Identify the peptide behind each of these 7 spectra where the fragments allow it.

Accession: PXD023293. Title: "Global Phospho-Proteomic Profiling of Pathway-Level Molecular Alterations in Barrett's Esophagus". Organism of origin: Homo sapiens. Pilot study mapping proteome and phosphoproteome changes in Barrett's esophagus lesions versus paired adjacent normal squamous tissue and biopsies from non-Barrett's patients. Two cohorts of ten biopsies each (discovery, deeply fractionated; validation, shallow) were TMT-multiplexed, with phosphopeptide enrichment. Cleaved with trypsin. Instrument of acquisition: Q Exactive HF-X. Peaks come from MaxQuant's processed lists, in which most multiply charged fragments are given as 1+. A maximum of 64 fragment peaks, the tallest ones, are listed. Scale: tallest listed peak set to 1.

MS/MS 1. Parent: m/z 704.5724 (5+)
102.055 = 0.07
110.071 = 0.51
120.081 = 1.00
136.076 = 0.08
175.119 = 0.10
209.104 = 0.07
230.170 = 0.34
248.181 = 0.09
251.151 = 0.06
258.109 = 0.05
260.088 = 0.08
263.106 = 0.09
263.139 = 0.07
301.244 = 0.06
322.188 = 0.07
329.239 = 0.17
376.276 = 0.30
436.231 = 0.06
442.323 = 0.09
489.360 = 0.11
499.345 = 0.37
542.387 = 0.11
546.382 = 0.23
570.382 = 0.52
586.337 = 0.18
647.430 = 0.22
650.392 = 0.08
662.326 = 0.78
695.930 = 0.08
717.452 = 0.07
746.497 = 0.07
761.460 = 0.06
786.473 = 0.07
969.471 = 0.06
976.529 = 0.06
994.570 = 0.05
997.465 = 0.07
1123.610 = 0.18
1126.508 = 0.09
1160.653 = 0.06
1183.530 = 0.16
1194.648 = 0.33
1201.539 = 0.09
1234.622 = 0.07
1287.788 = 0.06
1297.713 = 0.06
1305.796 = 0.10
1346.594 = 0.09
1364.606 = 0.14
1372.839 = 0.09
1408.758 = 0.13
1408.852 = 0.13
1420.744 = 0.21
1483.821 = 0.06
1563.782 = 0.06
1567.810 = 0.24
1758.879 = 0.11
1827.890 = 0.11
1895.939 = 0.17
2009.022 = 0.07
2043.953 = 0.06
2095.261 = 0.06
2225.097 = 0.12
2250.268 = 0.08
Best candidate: [TMT6plex]-QFAPIHAEAPEFMEM[Oxidation]SVEQEILVTGIK[TMT6plex] (fair, 65%); alternatively [TMT6plex]-QFAPIHAEAPEFM[Oxidation]EMSVEQEILVTGIK[TMT6plex] (speculative, 25%)
Localization is not certain.
Species: Homo sapiens
Fragment annotation for the leading candidate: 102.06 [immonium E] | 110.07 [immonium H] | 120.08 [immonium F] | 230.17 [intact tag] | 322.19 [int(IHA)] | 376.28 [y1] | 489.36 [y2] | 546.38 [y3] | 647.43 [y4] | 746.50 [y5] | 786.47 [b5] | 994.57 [b7] | 1123.61 [b8] | 1194.65 [b9] | 1420.74 [b11] | 1563.78 [b26-17(2+)] | 1567.81 [b12] | 1827.89 [b14] | 2043.95 [b16-18]

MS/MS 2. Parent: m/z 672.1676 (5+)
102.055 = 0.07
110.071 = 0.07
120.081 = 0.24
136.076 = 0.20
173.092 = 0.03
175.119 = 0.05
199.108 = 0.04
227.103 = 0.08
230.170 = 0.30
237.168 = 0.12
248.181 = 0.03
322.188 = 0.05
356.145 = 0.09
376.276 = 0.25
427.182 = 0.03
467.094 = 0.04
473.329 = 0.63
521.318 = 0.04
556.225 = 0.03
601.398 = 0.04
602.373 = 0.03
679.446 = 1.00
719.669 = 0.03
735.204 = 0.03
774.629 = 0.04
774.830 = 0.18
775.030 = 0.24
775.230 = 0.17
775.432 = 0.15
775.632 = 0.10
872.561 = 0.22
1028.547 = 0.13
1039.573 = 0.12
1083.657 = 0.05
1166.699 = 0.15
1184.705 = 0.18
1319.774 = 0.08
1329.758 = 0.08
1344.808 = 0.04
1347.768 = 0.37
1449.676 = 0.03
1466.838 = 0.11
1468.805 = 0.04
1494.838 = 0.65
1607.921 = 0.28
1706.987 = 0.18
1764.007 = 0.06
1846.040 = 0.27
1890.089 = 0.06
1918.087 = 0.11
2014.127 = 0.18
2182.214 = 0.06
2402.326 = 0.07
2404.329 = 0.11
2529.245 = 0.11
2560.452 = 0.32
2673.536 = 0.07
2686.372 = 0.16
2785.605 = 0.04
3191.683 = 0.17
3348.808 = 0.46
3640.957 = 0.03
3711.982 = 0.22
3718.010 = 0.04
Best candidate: [TMT6plex]-LGK[TMT6plex]DPNTYFIVGTAMVYPEEAEPK[TMT6plex] (firm, 99%)
Molecular formula: C146[13C]12H245N30[15N]3O44S | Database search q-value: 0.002 | Species: Homo sapiens | Order not fixed by the main ion series: L1-D4, P5-N6, T13-Y17, P18-A21
Fragment annotation: 102.06 [immonium E] | 120.08 [immonium F] | 136.08 [immonium Y] | 173.09 [int(TA)] | 199.11 [int(PE-28)] | 227.10 [int(PE)] | 230.17 [intact tag] | 237.17 [y2(2+)] | 356.15 [int(PEE)] | 376.28 [y1] | 427.18 [int(PEEA)] | 473.33 [y2] | 556.23 [int(PEEAE)] | 602.37 [y3] | 872.56 [b4] | 1028.55 [y7] | 1083.66 [b6] | 1166.70 [b7-18] | 1184.71 [b7] | 1319.77 [a8] | 1329.76 [b8-18] | 1347.77 [b8] | 1466.84 [a9] | 1494.84 [b9] | 1607.92 [b10] | 1706.99 [b11] | 1764.01 [b12] | 1918.09 [b14-18]

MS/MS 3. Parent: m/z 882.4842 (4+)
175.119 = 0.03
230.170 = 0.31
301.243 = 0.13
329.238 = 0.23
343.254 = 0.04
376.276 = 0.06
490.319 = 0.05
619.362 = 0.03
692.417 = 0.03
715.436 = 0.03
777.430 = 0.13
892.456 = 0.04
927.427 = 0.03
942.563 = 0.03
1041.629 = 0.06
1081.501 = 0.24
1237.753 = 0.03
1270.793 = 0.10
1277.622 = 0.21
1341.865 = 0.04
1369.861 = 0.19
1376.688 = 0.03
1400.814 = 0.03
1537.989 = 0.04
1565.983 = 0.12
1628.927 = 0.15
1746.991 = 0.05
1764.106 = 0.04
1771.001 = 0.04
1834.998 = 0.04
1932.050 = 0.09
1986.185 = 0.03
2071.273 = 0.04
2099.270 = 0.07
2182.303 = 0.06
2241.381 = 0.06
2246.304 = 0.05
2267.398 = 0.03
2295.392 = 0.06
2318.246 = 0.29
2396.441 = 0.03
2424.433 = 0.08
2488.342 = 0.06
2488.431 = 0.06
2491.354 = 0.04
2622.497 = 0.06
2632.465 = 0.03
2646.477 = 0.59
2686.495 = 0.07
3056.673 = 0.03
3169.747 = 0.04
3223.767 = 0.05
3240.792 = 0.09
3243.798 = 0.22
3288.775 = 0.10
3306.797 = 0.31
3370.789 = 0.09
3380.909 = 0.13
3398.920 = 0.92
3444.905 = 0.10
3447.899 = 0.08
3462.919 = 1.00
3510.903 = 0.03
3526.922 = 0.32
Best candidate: [TMT6plex]-LNVTEQEK[TMT6plex]IDK[TMT6plex]LM[Oxidation]IEM[Oxidation]DGTENK[TMT6plex] (good, 90%)
Molecular formula: C140[13C]16H264N32[15N]4O50S2 | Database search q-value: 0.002 | Species: Homo sapiens | Order not fixed by the main ion series: N2-K8, I9-D10, I14-E15, G18-T19
Fragment annotation: 230.17 [intact tag] | 343.25 [b1] | 376.28 [y1] | 490.32 [y2] | 619.36 [y3] | 777.43 [y5] | 892.46 [y6] | 1041.63 [b12-17(2+)] | 1400.81 [b8] | 1628.93 [b10] | 1835.00 [y12-64] | 1986.19 [b11] | 2071.27 [a12] | 2099.27 [b12] | 2182.30 [b13-64] | 2246.30 [b13] | 2295.39 [b14-64] | 2424.43 [b15-64] | 2488.43 [b15] | 2686.50 [b17-64] | 3526.92 [precursor]

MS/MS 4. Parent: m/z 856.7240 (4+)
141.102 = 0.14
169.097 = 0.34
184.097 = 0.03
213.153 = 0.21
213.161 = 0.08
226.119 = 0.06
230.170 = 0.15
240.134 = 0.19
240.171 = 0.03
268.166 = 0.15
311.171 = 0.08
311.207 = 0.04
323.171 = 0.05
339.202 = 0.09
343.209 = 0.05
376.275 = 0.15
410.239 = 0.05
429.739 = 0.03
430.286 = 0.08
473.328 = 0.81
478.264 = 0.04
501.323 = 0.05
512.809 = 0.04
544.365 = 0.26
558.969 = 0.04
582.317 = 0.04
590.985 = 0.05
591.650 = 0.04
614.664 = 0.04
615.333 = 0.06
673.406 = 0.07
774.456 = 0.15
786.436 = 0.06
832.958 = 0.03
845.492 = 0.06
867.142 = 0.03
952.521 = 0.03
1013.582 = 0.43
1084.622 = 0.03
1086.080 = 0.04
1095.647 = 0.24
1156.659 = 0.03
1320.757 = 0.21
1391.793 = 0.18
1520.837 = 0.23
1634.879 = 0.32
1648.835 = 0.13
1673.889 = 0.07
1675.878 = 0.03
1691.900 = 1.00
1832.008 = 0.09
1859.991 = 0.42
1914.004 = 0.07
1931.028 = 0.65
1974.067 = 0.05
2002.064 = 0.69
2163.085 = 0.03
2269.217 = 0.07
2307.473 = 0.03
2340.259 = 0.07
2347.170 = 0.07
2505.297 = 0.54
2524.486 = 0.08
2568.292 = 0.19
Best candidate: [TMT6plex]-ALQRPSAAAPQAENGPAAAPAVAAPAATEAPK[TMT6plex] (firm, 99%)
Molecular formula: C144[13C]8H249N41[15N]2O46 | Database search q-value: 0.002 | Species: Homo sapiens | Order not fixed by the main ion series: A1-A8, P10-Q11, P16-A17, P20-V22, P25-A26
Fragment annotation: 141.10 [int(AP-28)] | 169.10 [int(AP)] | 226.12 [int(PQ)] | 230.17 [intact tag] | 240.13 [int(AAP)] | 268.17 [int(PAV)] | 311.17 [int(AAAP)] | 339.20 [int(APAV)] | 376.28 [y1] | 410.24 [int(PAVAA)] | 473.33 [y2] | 512.81 [b8(2+)] | 544.37 [y3] | 673.41 [y4] | 774.46 [y5] | 845.49 [y6] | 952.52 [y19(2+)] | 1013.58 [y8] | 1084.62 [y9] | 1095.65 [b9] | 1320.76 [b11] | 1391.79 [b12] | 1520.84 [b13] | 1634.88 [b14] | 1673.89 [b15-18] | 1691.90 [b15] | 1859.99 [b17] | 1914.00 [b18-17] | 1931.03 [b18] | 1974.07 [a19] | 2002.06 [b19] | 2269.22 [b22] | 2340.26 [b23]

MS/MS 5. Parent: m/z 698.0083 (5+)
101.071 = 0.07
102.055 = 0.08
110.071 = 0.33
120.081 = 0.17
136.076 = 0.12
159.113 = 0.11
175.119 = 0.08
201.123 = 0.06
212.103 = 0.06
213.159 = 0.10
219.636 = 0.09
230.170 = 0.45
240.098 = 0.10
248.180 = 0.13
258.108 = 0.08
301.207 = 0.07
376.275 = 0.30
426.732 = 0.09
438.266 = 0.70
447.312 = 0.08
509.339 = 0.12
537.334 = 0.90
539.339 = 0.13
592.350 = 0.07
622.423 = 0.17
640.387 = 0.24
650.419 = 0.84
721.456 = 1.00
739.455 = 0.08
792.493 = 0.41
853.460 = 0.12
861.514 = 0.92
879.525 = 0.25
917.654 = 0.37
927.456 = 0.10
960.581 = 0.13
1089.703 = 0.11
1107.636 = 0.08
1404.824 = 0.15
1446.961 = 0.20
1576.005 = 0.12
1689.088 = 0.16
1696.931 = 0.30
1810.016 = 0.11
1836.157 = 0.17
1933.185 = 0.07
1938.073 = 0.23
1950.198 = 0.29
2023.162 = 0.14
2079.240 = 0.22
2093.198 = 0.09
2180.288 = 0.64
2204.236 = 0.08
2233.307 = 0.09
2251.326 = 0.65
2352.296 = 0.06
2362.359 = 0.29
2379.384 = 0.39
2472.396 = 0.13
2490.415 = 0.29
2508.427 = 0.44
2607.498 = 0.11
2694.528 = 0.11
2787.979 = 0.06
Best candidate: [TMT6plex]-AHVLAASVEQATENFLEK[TMT6plex]GDK[TMT6plex]IAK[TMT6plex] (firm, 99%)
Molecular formula: C145[13C]16H265N35[15N]4O45 | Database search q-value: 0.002 | Species: Homo sapiens | Order not fixed by the main ion series: G19-D20, K21-I22
Fragment annotation: 101.07 [immonium Q] | 102.06 [immonium E] | 110.07 [immonium H] | 120.08 [immonium F] | 213.16 [int(VL)] | 219.64 [b2(2+)] | 230.17 [intact tag] | 240.10 [int(EQ-18)] | 258.11 [int(EQ)] | 301.21 [b1] | 376.28 [y1] | 438.27 [b2] | 447.31 [y2] | 509.34 [a3] | 537.33 [b3] | 622.42 [a4] | 650.42 [b4] | 721.46 [b5] | 792.49 [b6] | 861.51 [b7-18] | 879.53 [b7] | 917.65 [y4] | 960.58 [b8-18] | 1089.70 [y6] | 1107.64 [b9] | 1446.96 [y7] | 1576.01 [y8] | 1689.09 [y9] | 1836.16 [y10] | 1933.19 [y11-17] | 1950.20 [y11] | 2079.24 [y12] | 2180.29 [y13] | 2233.31 [y14-18] | 2251.33 [y14] | 2362.36 [y15-17] | 2379.38 [y15] | 2490.42 [y16-18] | 2508.43 [y16] | 2607.50 [y17] | 2694.53 [y18]

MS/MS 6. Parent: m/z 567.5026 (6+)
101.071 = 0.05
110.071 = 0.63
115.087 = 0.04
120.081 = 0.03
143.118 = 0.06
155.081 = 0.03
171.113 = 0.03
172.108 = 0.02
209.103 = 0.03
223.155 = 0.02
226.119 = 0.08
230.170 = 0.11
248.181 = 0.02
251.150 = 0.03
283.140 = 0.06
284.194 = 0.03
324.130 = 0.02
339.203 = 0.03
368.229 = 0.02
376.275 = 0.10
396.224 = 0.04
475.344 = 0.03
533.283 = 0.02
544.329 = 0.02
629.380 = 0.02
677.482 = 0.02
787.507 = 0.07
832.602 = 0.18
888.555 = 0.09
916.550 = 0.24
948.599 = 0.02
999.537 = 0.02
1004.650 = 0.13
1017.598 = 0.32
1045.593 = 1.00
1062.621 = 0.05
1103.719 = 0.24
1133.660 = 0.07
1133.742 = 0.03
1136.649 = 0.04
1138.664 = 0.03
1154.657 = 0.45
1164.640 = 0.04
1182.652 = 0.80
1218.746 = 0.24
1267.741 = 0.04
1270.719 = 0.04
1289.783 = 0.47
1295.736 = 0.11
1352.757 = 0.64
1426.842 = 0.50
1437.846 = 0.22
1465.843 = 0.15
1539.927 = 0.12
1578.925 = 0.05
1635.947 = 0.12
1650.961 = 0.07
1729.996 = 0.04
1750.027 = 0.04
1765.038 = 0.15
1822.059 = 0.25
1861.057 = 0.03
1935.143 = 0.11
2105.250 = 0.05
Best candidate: [TMT6plex]-K[TMT6plex]AEEEHLGILGPQLHADVGDK[TMT6plex]VK[TMT6plex] (firm, 99%)
Molecular formula: C141[13C]16H259N35[15N]4O43 | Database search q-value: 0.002 | Species: Homo sapiens | Order not fixed by the main ion series: K1-E3, P12-Q13, G19-D20
Fragment annotation: 101.07 [immonium Q] | 110.07 [immonium H] | 143.12 [int(LG-28)] | 155.08 [int(GP)] | 171.11 [int(LG)] | 209.10 [int(HA)] | 223.16 [int(HL-28)] | 226.12 [int(PQ)] | 230.17 [intact tag] | 251.15 [int(HL)] | 283.14 [int(GPQ)] | 324.13 [int(HAD)] | 339.20 [int(PQL)] | 376.28 [y1] | 396.22 [int(LGPQ)] | 475.34 [y2] | 629.38 [int(VGDK[TMT6plex])] | 787.51 [b3] | 832.60 [y3] | 888.56 [a4] | 916.55 [b4] | 1004.65 [y5] | 1017.60 [a5] | 1045.59 [b5] | 1103.72 [y6] | 1154.66 [a6] | 1164.64 [b6-18] | 1182.65 [b6] | 1218.75 [y7] | 1267.74 [a7] | 1289.78 [y8] | 1295.74 [b7] | 1352.76 [b8] | 1426.84 [y9] | 1437.85 [a9] | 1465.84 [b9] | 1539.93 [y10] | 1578.93 [b10] | 1635.95 [b11] | 1650.96 [y11-17] | 1765.04 [y12] | 1822.06 [y13] | 1861.06 [b13] | 1935.14 [y14] | 2105.25 [y16]

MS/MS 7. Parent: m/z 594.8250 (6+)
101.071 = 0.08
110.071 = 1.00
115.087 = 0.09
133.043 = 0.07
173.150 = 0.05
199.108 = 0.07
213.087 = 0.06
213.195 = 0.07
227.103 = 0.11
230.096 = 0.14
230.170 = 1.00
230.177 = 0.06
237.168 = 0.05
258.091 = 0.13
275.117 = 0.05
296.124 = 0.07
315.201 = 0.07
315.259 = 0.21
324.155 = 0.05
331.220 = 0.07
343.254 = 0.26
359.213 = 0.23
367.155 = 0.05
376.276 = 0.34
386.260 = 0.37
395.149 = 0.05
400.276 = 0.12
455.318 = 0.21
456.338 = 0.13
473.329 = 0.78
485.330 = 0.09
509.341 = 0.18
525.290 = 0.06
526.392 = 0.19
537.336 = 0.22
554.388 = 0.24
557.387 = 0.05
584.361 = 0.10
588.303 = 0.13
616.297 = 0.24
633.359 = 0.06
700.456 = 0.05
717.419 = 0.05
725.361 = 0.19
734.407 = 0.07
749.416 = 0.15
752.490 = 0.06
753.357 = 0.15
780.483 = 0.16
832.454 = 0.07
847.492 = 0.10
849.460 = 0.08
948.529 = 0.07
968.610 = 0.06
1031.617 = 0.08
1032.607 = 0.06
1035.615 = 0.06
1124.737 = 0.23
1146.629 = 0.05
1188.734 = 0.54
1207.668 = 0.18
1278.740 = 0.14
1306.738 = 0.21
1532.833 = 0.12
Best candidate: [TMT6plex]-EPC[Carbamidomethyl]HPK[TMT6plex]VPEPC[Carbamidomethyl]HPK[TMT6plex]VPEPC[Carbamidomethyl]QPK[TMT6plex] (good, 90%)
Molecular formula: C147[13C]16H259N37[15N]4O41S3 | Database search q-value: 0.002 | Order not fixed by the main ion series: P2-C3, P5-K6, P8-E9, P10-Q20
Fragment annotation: 101.07 [immonium Q] | 110.07 [immonium H] | 133.04 [immonium C(cam)] | 230.17 [intact tag] | 237.17 [y2(2+)] | 324.16 [int(PEP)] | 331.22 [a1] | 359.21 [b1] | 376.28 [y1] | 395.15 [int(PC[Carbamidomethyl]H)] | 455.32 [y2-18] | 473.33 [y2] | 554.39 [int(PK[TMT6plex]V)] | 584.36 [y3-17] | 588.30 [a3] | 616.30 [b3] | 725.36 [a4] | 753.36 [b4] | 780.48 [int(PK[TMT6plex]VPE)] | 849.46 [int(PC[Carbamidomethyl]HPK[TMT6plex])] | 948.53 [int(PC[Carbamidomethyl]HPK[TMT6plex]V)] | 1207.67 [b6] | 1278.74 [a7] | 1306.74 [b7] | 1532.83 [b9]